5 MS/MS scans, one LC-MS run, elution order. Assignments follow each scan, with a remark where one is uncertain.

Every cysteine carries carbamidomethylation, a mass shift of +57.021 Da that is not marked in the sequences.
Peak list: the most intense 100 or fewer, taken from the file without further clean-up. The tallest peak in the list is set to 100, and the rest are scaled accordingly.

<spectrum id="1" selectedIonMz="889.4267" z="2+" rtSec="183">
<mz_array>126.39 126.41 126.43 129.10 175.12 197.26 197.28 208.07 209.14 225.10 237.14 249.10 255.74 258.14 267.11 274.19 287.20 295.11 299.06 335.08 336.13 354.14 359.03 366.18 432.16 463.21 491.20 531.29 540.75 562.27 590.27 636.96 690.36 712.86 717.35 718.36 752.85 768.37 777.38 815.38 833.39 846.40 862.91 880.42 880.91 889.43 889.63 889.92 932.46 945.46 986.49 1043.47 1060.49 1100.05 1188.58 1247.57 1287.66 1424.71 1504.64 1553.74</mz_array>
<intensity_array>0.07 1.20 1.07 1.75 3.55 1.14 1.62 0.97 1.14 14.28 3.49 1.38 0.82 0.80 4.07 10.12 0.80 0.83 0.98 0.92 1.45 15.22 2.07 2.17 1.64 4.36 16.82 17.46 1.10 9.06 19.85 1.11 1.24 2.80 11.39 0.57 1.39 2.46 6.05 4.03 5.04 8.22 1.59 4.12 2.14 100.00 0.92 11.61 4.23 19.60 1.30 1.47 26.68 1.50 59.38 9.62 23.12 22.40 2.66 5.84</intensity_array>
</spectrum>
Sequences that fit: no reliable match

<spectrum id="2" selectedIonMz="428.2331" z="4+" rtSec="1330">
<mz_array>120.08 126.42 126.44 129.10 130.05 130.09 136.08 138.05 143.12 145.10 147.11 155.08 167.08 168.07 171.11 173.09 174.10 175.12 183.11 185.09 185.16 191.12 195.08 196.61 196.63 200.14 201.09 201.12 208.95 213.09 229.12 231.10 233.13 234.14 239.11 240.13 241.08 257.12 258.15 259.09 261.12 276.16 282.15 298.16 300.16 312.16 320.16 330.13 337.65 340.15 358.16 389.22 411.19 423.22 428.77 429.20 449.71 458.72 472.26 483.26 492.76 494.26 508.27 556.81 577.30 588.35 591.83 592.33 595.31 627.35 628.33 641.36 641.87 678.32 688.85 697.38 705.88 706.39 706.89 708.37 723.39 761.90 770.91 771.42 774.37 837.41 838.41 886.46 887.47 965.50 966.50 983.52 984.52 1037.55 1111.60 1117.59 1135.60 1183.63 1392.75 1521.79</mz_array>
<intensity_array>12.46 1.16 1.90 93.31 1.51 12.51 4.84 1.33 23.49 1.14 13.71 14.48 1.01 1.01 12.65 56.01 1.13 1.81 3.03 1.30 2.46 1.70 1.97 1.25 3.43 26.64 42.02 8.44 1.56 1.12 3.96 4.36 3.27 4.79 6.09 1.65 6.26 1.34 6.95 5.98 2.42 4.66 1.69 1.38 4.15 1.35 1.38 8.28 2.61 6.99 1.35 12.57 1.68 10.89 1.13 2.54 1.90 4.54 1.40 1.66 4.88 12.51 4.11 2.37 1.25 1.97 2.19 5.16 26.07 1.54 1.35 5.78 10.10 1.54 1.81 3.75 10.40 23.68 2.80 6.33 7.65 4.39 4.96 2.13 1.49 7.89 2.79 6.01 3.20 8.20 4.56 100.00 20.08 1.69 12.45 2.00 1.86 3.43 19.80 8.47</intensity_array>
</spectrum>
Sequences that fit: none found

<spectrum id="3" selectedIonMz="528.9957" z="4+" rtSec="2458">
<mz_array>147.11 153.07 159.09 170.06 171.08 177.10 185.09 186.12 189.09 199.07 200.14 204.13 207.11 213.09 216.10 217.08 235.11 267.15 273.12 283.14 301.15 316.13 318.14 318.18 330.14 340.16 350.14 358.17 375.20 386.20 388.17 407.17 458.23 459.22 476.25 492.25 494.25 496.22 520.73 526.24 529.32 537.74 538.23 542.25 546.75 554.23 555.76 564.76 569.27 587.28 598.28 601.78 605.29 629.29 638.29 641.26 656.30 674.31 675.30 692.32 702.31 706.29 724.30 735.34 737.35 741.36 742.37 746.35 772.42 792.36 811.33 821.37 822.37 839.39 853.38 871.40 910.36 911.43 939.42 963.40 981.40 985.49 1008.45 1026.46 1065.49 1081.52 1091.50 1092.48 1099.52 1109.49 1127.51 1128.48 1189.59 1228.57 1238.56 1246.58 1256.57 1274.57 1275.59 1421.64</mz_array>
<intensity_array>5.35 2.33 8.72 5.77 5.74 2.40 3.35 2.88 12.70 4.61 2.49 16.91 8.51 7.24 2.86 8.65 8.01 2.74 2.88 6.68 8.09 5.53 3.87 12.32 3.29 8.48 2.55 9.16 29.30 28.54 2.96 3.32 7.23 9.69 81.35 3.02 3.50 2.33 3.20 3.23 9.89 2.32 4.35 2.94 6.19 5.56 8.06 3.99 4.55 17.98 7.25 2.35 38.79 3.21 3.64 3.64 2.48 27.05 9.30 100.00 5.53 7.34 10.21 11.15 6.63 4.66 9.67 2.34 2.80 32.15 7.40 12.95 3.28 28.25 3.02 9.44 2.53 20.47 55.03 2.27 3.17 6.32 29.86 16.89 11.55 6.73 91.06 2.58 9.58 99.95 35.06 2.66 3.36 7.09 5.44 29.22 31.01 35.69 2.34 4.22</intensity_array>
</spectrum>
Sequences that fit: none found

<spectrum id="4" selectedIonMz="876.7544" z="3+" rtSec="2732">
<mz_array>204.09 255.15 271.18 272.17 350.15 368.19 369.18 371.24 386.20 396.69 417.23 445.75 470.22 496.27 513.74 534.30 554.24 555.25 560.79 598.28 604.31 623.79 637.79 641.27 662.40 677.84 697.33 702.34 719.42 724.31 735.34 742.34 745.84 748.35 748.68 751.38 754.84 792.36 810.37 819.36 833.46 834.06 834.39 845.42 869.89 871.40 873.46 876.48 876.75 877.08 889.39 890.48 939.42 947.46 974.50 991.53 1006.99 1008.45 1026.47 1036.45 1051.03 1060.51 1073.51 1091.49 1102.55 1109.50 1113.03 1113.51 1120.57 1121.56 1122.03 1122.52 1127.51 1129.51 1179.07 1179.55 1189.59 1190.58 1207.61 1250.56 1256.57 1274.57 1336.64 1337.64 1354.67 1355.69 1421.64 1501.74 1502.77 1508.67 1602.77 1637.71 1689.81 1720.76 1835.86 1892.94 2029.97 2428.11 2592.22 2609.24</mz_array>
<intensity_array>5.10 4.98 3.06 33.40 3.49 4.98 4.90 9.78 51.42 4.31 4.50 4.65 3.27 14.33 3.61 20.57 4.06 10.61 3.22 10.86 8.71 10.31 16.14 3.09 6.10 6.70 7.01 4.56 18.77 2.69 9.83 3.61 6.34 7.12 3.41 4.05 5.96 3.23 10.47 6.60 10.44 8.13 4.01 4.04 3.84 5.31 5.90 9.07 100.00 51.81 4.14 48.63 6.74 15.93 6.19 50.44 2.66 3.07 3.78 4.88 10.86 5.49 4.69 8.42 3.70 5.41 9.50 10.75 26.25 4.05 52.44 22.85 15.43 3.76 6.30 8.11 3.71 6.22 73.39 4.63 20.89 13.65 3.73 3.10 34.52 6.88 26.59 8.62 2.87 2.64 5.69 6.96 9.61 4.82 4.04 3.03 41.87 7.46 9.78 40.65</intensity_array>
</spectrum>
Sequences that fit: unassigned

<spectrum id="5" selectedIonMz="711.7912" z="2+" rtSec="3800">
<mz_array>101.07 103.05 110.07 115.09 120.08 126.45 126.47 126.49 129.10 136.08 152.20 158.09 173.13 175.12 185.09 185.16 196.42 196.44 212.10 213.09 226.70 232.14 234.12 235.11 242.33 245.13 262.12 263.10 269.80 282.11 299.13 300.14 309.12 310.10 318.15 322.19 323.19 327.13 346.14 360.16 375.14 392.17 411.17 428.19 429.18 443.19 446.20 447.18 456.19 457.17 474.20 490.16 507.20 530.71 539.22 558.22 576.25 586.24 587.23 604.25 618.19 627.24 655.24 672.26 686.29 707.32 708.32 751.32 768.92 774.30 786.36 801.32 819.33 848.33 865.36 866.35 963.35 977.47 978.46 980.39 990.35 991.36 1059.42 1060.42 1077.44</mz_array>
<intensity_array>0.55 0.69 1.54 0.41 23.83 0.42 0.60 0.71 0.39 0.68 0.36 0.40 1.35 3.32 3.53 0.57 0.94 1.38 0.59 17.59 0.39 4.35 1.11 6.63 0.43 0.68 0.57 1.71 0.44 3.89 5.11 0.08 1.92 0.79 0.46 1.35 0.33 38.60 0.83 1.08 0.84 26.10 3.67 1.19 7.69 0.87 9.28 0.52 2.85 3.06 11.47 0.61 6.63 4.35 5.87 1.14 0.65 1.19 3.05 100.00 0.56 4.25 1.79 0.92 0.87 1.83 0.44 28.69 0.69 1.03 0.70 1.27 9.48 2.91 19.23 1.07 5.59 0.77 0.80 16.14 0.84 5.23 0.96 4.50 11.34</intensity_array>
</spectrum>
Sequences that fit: not identified

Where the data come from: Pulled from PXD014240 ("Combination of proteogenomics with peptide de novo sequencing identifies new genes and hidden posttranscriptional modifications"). The sample under study is from Sordaria macrospora. Sample details: strain: R19027 (wild type); genotype: wild type; genome: PRJNA391581; material: mycelium; time: 7 days; medium: BMM liquid medium; method: trypsin digestion, pH 8. Proteolysis was carried out with trypsin.